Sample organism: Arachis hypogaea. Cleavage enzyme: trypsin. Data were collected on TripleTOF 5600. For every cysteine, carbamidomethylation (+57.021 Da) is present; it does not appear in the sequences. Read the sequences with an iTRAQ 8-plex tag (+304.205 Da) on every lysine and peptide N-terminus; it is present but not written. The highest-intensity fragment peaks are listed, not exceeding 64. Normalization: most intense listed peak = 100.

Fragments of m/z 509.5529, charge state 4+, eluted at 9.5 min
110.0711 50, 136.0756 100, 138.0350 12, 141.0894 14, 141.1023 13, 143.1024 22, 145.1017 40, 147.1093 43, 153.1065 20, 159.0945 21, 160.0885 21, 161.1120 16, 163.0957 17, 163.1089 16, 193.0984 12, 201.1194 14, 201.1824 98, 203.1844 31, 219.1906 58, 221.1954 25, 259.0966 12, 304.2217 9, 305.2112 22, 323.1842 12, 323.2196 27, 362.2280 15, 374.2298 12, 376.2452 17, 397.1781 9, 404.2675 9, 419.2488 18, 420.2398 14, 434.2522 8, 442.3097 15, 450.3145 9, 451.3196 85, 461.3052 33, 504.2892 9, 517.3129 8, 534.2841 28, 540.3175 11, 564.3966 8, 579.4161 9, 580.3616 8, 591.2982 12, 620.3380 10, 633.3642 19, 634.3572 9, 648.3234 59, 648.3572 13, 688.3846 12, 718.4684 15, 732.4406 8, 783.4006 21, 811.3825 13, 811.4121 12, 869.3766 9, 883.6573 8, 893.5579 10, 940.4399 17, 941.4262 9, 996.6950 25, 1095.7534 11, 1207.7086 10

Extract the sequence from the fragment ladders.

Precursor (4+) at m/z 509.5529: neutral mass 2034.182 Da.

y-ion ladder, read starting at the C-terminus, from H2O plus a proton (19.018):
y1 451.3196: +432.3018 = K(+304.21)
y3 996.6950: +545.3754 = a gap (could be K(+304.21) + L/I, in either order)
y4 1095.7534: +99.0584 = V
Subtract the last y ion from the whole peptide (MH+): 939.44 = a gap of unknown composition

b ladder as read from the N-terminus, with a proton (1.007) as the base:
b1 419.2488: +418.2415 = N with the terminal +304.21
b2 534.2841: +115.0353 = D
b3 591.2982: +57.0141 = G
b4 648.3234: +57.0252 = G
b5 811.3825: +163.0591 = Y
b6 940.4399: +129.0574 = E

The steps fix NDGGYEV{545.3754}K, where a mass stands for residues that they leave open.

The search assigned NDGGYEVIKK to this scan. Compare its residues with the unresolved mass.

IK(itraq8) weighs 545.384, for the gap of 545.3754.
Total: 2034.188 Da calculated, 2034.182 Da from the precursor.

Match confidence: 0.99
Identified fragments: y1 (451.32), y2^2 (442.31), y3 (996.70), y4 (1095.75), b1 (419.25), b2 (534.28), b3 (591.30), b4 (648.32), b5 (811.38), b6 (940.44), immonium Y (136.08), whole tag (305.21)